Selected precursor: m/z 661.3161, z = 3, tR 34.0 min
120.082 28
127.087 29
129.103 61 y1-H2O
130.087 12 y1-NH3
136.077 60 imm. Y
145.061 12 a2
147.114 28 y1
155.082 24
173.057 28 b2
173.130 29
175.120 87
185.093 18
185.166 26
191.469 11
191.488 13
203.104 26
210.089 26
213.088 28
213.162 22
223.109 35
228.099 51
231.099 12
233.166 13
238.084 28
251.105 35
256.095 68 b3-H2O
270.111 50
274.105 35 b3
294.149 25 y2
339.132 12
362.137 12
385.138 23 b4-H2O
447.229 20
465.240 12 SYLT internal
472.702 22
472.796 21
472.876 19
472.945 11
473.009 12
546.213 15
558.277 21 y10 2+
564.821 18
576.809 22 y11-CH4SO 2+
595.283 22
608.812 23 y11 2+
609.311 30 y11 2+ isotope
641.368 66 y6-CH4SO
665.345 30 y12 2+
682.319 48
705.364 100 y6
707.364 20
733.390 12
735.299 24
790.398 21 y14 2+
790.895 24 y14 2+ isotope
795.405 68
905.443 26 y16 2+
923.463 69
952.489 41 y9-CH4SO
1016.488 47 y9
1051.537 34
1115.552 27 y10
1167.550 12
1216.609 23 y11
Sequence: DGTESYLTVSSHPNSLM[+15.9949]K
Reliability: almost certain, 99%
Not ruled out: none in contention
Modifications: oxidation on M17
Molecular formula: C83H132N22O32S
Share of listed intensity explained: 45%
Backbone bonds with an ion: 10 of 17
Protein match: Serine/threonine-protein kinase PLK1 (PLK1, P53350)
Position in protein: 457-474
Species: Homo sapiens
Probably co-isolated: GPDGAQLSSAFDR/2 at m/z 660.82, with b2 155.082, y1 175.120, b3 270.111, y5 595.283, y6 682.319, y7 795.405, y8 923.463

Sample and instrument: Organism: Homo sapiens. The sample: strain: HEK293T; material: cells; treatment: untreated; extract: tandem affinity purification (streptavidin and S-protein beads). Protease used: trypsin. The instrument was Q Exactive, and the fragmentation method was HCD.